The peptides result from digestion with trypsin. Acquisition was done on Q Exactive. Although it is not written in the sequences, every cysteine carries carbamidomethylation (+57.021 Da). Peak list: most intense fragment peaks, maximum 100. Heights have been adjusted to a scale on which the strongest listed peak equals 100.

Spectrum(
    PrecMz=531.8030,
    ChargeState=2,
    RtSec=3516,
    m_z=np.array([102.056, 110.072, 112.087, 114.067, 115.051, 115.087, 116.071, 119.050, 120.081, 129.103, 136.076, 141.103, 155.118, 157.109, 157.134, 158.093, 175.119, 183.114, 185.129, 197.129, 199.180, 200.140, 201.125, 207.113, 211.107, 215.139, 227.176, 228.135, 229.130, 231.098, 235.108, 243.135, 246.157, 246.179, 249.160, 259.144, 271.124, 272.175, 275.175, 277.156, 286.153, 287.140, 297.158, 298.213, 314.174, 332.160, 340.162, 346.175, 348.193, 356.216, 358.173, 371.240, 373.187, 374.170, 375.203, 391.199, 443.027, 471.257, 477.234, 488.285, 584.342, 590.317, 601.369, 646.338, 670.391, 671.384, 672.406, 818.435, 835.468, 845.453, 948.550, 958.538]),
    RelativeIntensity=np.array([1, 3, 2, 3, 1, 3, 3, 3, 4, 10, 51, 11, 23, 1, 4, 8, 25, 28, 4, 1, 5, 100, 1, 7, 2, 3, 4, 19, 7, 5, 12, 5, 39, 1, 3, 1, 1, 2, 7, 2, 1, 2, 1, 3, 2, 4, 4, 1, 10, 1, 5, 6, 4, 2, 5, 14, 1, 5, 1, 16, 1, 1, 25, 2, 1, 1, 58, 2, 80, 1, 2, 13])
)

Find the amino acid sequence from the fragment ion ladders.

The neutral mass calculated from the precursor m/z 531.8030 and charge 2+ is 1061.591 Da.

y-ion series, C-terminus onward, starting at 19.018 (water plus a proton):
y1 175.119: +156.101 = R
y2 246.157: +71.038 = A
y3 375.203: +129.046 = E
y4 488.285: +113.082 = L/I
y5 601.369: +113.084 = L/I
y6 672.406: +71.037 = A
y7 835.468: +163.062 = Y
y8 948.550: +113.082 = L/I
From the last y ion to the intact peptide (MH+): 114.05 = N

b-ion series, N-terminus onward, starting at 1.007 (a proton):
b2 228.135: +227.128 = a gap consistent with A + R, or L/I + N, or Q + V
b3 391.199: +163.064 = Y

With a calculated mass of 1061.587 Da, NLYALLEAR is the matched peptide. Telling L from I takes more than these masses.

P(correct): 99%
Peak annotations: imm E (102.056), imm R-NH3 (112.087), imm Y (136.076), y1-H2O (157.109), AL-CO internal (157.134), y1-NH3 (158.093), y1 (175.119), AL internal (185.129), LL-CO internal (199.180), a2 (200.140), YA-CO internal (207.113), b2-NH3 (211.107), LE-CO internal (215.139), LL internal (227.176), b2 (228.135), y2-NH3 (229.130), YA internal (235.108), LE internal (243.135), y2 (246.157), LY-CO internal (249.160), LY internal (277.156), ALL internal (298.213), LEA internal (314.174), LYA internal (348.193), LLE internal (356.216), y3-NH3 (358.173), b3-H2O (373.187), b3-NH3 (374.170), y3 (375.203), b3 (391.199), y4-NH3 (471.257), y4 (488.285), y5-NH3 (584.342), y5 (601.369), b6-H2O (670.391), b6-NH3 (671.384), y6 (672.406), y7-NH3 (818.435), y7 (835.468), y8 (948.550)